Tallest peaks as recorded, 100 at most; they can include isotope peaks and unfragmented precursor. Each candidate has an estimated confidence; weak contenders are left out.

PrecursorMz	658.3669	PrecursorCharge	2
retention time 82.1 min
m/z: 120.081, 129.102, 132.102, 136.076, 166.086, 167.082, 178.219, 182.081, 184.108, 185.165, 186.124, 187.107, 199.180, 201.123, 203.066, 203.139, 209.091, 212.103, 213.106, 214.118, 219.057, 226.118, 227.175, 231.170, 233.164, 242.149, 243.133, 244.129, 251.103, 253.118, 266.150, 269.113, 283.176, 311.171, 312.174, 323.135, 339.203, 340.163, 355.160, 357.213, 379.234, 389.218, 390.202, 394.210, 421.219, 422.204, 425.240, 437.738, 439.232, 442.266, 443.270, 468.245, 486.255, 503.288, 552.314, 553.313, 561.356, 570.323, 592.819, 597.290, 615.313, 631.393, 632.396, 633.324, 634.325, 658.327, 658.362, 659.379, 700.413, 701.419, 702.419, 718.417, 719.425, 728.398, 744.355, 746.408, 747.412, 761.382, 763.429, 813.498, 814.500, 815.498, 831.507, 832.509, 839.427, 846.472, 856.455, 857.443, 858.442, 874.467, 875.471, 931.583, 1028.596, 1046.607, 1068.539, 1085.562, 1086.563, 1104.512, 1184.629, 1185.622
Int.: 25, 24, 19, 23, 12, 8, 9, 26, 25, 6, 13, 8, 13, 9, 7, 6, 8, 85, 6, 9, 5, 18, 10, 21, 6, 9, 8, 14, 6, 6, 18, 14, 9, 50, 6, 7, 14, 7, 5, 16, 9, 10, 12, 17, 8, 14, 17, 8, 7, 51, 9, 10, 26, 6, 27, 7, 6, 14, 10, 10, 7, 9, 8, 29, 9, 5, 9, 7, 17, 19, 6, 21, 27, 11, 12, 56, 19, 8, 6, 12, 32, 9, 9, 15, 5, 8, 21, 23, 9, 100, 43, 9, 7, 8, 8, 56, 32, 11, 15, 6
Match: DKLEFIQPNVI
ID confidence: very high, 99%
Other contenders: -
Molecular formula: C61H98N14O18
Mass error: +0.7 ppm
Share of listed intensity explained: 53%
From protein: 2-oxoisovalerate dehydrogenase subunit alpha, mitochondrial (BCKDHA, P12694)
Organism: Homo sapiens
Assignments: 120.08 = F immonium; 132.10 = y1; 226.12 = b2-18; 231.17 = y2; 244.13 = b2; 311.17 = int PNV; 312.17 = int PNV isotope; 339.20 = b3-18; 340.16 = int QPN; 357.21 = b3; 389.22 = int FIQ; 390.20 = int LEF; 425.24 = y4-17; 437.74 = b7^2+; 439.23 = int QPNV; 442.27 = y4; 443.27 = y4 isotope; 468.25 = b4-18; 486.26 = b4; 503.29 = int LEFI; 570.32 = y5; 592.82 = b10^2+; 615.31 = b5-18; 633.32 = b5; 634.33 = b5 isotope; 658.36 = precursor^2+; 718.42 = a6; 728.40 = b6-18; 746.41 = b6; 747.41 = b6 isotope; 846.47 = a7; 856.46 = b7-18; 857.44 = b7-17; 858.44 = b7-17 isotope; 874.47 = b7; 875.47 = b7 isotope; 1068.54 = b9-17; 1085.56 = b9; 1086.56 = b9 isotope; 1184.63 = b10; 1185.62 = b10 isotope

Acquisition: Material from Homo sapiens was analysed. Sample conditions: extract: HLA-I bound peptides (immunoprecipitation). Measurement was carried out with no protease digestion. Fragmentation was carried out by HCD, with Orbitrap Fusion Lumos as the instrument.